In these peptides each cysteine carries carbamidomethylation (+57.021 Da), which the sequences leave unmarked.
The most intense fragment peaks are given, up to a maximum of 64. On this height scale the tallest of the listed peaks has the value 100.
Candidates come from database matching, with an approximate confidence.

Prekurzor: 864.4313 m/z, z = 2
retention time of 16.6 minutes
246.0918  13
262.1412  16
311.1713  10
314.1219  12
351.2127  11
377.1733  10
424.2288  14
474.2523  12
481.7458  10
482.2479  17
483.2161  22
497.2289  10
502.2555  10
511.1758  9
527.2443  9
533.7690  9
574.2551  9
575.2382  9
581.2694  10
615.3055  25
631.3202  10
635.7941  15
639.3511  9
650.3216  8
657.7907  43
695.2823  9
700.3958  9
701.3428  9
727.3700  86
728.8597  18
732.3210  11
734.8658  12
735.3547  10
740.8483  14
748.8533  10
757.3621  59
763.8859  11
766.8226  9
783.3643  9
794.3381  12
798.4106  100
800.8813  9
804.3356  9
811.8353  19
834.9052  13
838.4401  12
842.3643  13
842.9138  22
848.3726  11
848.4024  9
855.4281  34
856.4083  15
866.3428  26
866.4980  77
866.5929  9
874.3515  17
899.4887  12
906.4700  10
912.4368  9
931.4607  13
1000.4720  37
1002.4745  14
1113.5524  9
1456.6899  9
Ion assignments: {"262.14": "y2", "311.17": "b4-H2O", "351.21": "internal PPR", "377.17": "y3", "581.27": "internal PPRDD", "615.31": "b7", "727.37": "y6", "728.86": "y14++", "748.85": "y15-NH3++", "757.36": "y15++", "798.41": "y7", "855.43": "precursor-H2O++", "912.44": "b10-H2O", "1000.47": "y9", "1113.55": "y10", "1456.69": "y14"}
Candidate: TIGGTANLSDAPPRDDK [0.99]
Molecular formula: C71H118N22O28
Theoretical neutral mass: 1726.8486 Da
Mass error: -0.3 ppm
Intensity explained: 40%
Bonds covered: 8 of 16
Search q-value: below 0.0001
Neutral mass: 1726.848 Da
Order taken from the database: T1-I2, G4-N7, S9-D10, P12-R14, D16-K17

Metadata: Source species: Flavobacterium sp. F52. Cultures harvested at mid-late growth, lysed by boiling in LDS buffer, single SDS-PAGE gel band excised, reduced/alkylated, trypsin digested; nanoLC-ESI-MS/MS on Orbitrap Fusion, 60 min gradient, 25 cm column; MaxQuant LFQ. Sample conditions: strain: DSM2064 (UW101); material: whole cells; medium: minimal A medium with xyloglucan. Protein cleavage by trypsin. The mass spectrometer used for acquisition was Orbitrap Fusion.